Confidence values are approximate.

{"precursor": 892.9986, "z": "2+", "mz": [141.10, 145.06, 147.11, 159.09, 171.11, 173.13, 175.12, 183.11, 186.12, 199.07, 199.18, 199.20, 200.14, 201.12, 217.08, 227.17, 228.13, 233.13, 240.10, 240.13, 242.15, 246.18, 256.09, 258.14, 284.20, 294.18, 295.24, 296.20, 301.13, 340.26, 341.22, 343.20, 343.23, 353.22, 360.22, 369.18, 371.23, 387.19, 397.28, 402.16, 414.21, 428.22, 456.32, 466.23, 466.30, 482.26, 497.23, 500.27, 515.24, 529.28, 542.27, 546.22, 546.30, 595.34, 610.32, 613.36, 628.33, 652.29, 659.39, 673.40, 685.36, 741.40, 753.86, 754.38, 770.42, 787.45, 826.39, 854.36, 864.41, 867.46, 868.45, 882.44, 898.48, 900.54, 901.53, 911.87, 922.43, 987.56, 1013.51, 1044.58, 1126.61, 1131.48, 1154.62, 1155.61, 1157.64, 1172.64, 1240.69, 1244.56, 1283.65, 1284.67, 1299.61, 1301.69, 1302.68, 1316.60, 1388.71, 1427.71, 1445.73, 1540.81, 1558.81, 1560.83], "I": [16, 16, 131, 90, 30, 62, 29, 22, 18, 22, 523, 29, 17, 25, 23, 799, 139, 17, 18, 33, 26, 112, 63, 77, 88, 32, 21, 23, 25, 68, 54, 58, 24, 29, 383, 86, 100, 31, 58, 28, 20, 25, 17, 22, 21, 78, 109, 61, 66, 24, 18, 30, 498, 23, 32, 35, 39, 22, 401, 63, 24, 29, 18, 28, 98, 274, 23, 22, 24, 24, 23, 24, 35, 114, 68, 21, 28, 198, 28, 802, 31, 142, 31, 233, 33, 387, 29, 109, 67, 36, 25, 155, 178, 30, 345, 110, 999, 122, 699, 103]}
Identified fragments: GS internal at 145.06 | y1 at 147.11 | immonium W at 159.09 | LG internal at 171.11 | SL-CO internal at 173.13 | SL-H2O internal at 183.11 | SE-H2O internal at 199.07 | a2 at 199.18 | SL internal at 201.12 | SE internal at 217.08 | b2 at 227.17 | LGS-H2O internal at 240.13 | LQ internal at 242.15 | y2 at 246.18 | LGS internal at 258.14 | LLG internal at 284.20 | WN internal at 301.13 | b3 at 340.26 | y3-NH3 at 343.20 | y3 at 360.22 | LLGS internal at 371.23 | LGSE internal at 387.19 | b4 at 397.28 | GSEQ internal at 402.16 | LWN internal at 414.21 | b5-H2O at 466.30 | y4-NH3 at 529.28 | QLWN internal at 542.27 | y4 at 546.30 | b6-H2O at 595.34 | b6 at 613.36 | y5 at 659.39 | b7 at 741.40 | y6-NH3 at 770.42 | y6 at 787.45 | b9-H2O at 867.46 | b9-NH3 at 868.45 | y7 at 900.54 | y8 at 987.56 | y9 at 1044.58 | b11 at 1126.61 | y10-H2O at 1154.62 | y10-NH3 at 1155.61 | y10 at 1172.64 | y11-H2O at 1283.65 | y11-NH3 at 1284.67 | y11 at 1301.69 | y12 at 1388.71 | y13-H2O at 1427.71 | y13 at 1445.73 | y14-H2O at 1540.81 | y14 at 1558.81
Best candidate: ILLGSEQGSLQLWNVK
Match confidence: 99%
Chemical formula: C81H133N21O24 | Intensity explained: 80% | Species: Homo sapiens | Order not shown by the fragments: none

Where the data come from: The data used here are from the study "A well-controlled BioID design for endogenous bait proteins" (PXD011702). The sample originates from Homo sapiens. Conditions of this sample: strain: HCT116; material: cells; treatment: doxorubicin and biotin; dose: doxorubicin 1 µM; biotin 50 µM; time: 24 h; medium: McCoy's 5A with dialyzed FBS; extract: streptavidin enrichment of biotinylated proteins. Protein digestion was performed with trypsin. Data acquired on Q Exactive. Note that fragments of known charge are reported as if singly charged.